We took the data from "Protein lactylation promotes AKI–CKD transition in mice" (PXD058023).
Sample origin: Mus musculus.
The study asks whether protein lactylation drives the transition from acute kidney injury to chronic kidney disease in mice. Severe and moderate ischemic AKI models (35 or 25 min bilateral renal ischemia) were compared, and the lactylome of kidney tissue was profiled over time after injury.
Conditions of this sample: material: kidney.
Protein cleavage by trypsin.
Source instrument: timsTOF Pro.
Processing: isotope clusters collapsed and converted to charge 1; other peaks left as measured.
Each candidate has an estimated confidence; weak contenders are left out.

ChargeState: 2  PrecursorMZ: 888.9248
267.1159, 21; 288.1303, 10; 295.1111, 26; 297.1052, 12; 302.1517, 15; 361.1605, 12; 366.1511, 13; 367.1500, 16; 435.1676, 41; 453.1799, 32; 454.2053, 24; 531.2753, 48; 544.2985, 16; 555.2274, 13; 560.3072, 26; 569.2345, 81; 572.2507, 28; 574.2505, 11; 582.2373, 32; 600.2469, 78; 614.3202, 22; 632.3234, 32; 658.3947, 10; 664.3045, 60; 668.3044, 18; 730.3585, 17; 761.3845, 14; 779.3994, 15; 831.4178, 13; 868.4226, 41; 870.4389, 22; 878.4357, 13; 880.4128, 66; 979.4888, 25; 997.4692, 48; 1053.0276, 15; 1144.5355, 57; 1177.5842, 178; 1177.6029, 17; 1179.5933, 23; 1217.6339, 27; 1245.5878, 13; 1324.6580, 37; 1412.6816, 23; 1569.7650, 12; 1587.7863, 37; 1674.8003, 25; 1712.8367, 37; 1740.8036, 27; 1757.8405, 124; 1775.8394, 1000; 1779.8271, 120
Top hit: M[+15.9949]FASFPTTK[+86.0368]TYFPH
Probability: 90%
Lower-ranked matches: none found
Modified residues: oxidation on M1 and hydroxyisobutyrylation on K9 | Molecular formula: C85H117N17O23S | Theoretical neutral mass: 1775.8229 Da | Error: +6.8 ppm | Matched intensity: 24% | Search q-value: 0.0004 | Neutral mass: 1775.835 Da | Peptide ends: one end was not made by the enzyme | Order not fixed by the main ion series: M1-F2, P6-T7, T10-H14
Interpreted peaks: a2 = 267.12; b2 = 295.11; b3-CH4SO = 302.15; b3 = 366.15; b4-H2O = 435.17; b4 = 453.18; a5 = 572.25; b5-H2O = 582.24; b5 = 600.25; y5 = 664.30; y6 = 878.44; precursor-NH3(2+) = 880.41; y7 = 979.49; y9 = 1177.58; y10 = 1324.66